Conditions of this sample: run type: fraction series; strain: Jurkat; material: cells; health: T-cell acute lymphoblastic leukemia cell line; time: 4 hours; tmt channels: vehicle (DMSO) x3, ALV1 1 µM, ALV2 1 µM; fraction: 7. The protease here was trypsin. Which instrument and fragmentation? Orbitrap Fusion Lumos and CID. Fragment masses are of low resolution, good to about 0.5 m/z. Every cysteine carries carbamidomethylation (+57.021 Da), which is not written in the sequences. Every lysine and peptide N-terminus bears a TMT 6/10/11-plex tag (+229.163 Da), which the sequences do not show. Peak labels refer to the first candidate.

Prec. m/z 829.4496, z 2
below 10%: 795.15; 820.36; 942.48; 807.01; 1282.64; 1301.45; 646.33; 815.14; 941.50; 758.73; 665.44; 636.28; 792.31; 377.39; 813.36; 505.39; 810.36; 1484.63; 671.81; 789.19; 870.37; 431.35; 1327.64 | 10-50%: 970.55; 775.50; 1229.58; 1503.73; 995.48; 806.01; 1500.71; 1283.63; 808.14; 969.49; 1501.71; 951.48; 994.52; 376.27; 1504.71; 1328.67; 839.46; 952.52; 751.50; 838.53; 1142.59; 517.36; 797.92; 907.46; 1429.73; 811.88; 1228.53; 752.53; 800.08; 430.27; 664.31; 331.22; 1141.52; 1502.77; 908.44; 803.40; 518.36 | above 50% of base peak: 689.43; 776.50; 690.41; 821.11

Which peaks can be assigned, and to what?
376.27: y1; 505.39: y2; 689.43: y4; 907.46: y6; 994.52: y7; 1141.52: y8; 1228.53: y9; 1327.64: y10; 331.22: b1; 430.27: b2; 517.36: b3; 664.31: b4; 751.50: b5; 838.53: b6; 969.49: b7; 1282.64: b10; 803.40: y5-NH3; 646.33: b4-H2O; 951.48: b7-H2O; 636.28: a4; 941.50: a7; 377.39: y1 isotope; 431.35: b2 isotope; 665.44: b4 isotope; 908.44: y6 isotope

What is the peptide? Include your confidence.
TVSFSSMPSEK
Match confidence: 0.99

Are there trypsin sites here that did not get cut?
No, none.

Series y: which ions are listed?
y1, y2, y4, y6, y7, y8, y9 and y10.

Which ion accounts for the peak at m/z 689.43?
m/z 689.43 = y4; the last 4 residues (PSEK), charge 1+.

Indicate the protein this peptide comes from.
Inactive phospholipase C-like protein 1 (PLCL1, Q15111), residues 93 to 103.